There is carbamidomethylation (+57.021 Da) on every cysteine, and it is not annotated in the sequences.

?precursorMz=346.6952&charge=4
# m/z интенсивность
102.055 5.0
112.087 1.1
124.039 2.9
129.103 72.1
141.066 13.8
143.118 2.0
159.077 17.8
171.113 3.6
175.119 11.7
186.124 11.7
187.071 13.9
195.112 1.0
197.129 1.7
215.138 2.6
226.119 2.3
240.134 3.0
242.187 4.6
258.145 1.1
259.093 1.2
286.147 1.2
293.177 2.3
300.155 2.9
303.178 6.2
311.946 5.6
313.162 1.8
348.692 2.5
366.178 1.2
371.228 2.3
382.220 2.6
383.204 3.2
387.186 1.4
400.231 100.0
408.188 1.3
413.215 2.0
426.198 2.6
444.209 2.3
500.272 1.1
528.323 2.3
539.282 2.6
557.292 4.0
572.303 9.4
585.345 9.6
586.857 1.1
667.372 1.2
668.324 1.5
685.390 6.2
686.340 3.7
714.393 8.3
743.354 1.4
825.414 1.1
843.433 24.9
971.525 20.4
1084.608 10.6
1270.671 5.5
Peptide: LGEIKEEGKPQR
Chance of being right: 99%
Modified residues: none
Elemental formula: C59H102N18O20
Monoisotopic mass: 1382.7518 Da
Error: -0.1 ppm
Matched intensity: 68%
Protein: Large ribosomal subunit protein uL4 C-terminal domain-containing protein (SMACR_02606, A0A8S9A057)
Location: 339-350
Measured neutral mass: 1382.752 Da
Order not fixed by the main ion series: none
Fragment ions:
- E immonium, 102.055
- R-NH3 immonium, 112.087
- a2+, 143.118
- int. GE-CO, 159.077
- b2+, 171.113
- y1+, 175.119
- int. GK, 186.124
- int. GE, 187.071
- int. PQ, 226.119
- int. KE-H2O, 240.134
- int. IK, 242.187
- int. KE, 258.145
- int. EE, 259.093
- y2-NH3+, 286.147
- y5++, 293.177
- b3+, 300.155
- y2+, 303.178
- y6-H2O++, 348.692
- int. EIK, 371.228
- y3-H2O+, 382.220
- y3-NH3+, 383.204
- int. KEE, 387.186
- y3+, 400.231
- y7-H2O++, 413.215
- int. KEEG, 444.209
- int. EIKE, 500.272
- y4+, 528.323
- y5+, 585.345
- y6+, 714.393
- y7-H2O+, 825.414
- y7+, 843.433
- y8+, 971.525
- y9+, 1084.608
- y11+, 1270.671

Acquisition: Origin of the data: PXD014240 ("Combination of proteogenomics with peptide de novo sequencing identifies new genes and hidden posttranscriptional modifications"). The sample was taken from Sordaria macrospora. Sample details: strain: R19027 (wild type); genotype: wild type; genome: PRJNA391581; material: mycelium; time: 7 days; medium: BMM liquid medium; method: trypsin digestion, pH 8. Proteins were subjected to digestion with trypsin.